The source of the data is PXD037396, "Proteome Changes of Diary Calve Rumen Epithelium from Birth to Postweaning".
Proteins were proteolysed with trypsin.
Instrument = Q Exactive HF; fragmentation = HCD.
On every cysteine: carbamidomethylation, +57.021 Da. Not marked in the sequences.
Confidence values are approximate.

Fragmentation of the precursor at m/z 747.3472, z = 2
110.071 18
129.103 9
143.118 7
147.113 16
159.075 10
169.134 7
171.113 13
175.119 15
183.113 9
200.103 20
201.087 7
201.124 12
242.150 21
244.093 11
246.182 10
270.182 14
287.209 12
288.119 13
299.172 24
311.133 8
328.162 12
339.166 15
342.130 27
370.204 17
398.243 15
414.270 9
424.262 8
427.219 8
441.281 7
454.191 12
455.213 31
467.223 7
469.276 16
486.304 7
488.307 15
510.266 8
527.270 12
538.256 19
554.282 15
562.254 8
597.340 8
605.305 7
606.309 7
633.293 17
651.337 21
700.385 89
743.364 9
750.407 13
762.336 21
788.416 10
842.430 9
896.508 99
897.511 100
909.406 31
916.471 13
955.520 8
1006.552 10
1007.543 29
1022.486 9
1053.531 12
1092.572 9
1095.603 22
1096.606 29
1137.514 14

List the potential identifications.
EVQDLFEATGNDR
Chance of being right: 0.99

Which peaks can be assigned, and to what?
ion	m/z
y1	175.119
y5	562.254
y6	633.293
y7	762.336
y8	909.406
y9	1022.486
y10	1137.514
b3-H2O	339.166
b4-H2O	454.191
a2	201.124
Likely also present: VGLQAQPVPDEIVK, 2+, precursor 746.92. Ions: y1 147.113, y2 246.182, b3 270.182, b5 469.276, y4 488.307, y6 700.385, y8 896.508, y10 1095.603